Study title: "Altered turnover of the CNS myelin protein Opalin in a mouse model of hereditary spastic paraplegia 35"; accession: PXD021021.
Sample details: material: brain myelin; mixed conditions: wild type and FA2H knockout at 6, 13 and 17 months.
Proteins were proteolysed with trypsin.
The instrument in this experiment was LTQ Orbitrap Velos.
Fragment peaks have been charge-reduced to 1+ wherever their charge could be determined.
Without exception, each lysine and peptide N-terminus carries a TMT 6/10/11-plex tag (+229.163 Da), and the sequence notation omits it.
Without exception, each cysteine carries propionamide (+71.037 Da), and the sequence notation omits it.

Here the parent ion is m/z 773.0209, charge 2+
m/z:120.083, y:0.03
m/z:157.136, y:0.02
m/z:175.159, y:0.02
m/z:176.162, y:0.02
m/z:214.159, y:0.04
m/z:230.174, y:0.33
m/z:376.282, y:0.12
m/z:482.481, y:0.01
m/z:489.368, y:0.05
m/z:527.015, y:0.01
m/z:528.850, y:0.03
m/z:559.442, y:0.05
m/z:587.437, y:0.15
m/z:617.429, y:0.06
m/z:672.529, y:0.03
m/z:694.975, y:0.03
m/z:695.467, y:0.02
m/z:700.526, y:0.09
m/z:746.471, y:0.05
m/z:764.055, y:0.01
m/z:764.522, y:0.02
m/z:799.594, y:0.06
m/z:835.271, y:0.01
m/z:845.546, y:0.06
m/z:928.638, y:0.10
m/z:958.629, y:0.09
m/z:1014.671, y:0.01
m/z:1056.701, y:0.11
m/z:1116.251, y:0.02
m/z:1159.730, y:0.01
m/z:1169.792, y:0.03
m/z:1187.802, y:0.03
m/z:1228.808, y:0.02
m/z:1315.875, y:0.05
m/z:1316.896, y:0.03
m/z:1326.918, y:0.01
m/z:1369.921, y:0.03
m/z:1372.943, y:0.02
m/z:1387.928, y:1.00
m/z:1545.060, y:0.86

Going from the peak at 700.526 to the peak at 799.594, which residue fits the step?
Peak-to-peak difference 99.068; matches valine (V), residue mass 99.068.

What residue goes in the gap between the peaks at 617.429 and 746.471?
Here the gap is 129.042, a match for glutamate (E) with its residue mass of 129.043.

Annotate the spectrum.
| m/z | ion |
|---|---|
| 376.282 | y1 |
| 489.368 | y2 |
| 617.429 | y3 |
| 746.471 | y4 |
| 845.546 | y5 |
| 958.629 | y6 |
| 587.437 | b1 |
| 700.526 | b2 |
| 799.594 | b3 |
| 928.638 | b4 |
| 1056.701 | b5 |
| 528.850 | b5^2+ |
| 1169.792 | b6 |
| 559.442 | a1 |
| 672.529 | a2 |
| 764.522 | precursor-NH3^2+ |
| 1545.060 | precursor |
| 230.174 | tag ion |

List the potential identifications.
1. KLVEQLK [high, 99%]

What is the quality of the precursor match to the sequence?
Expected m/z 773.0208; deviation +0.2 ppm.

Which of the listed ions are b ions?
b1, b2, b3, b4, b5 and b6.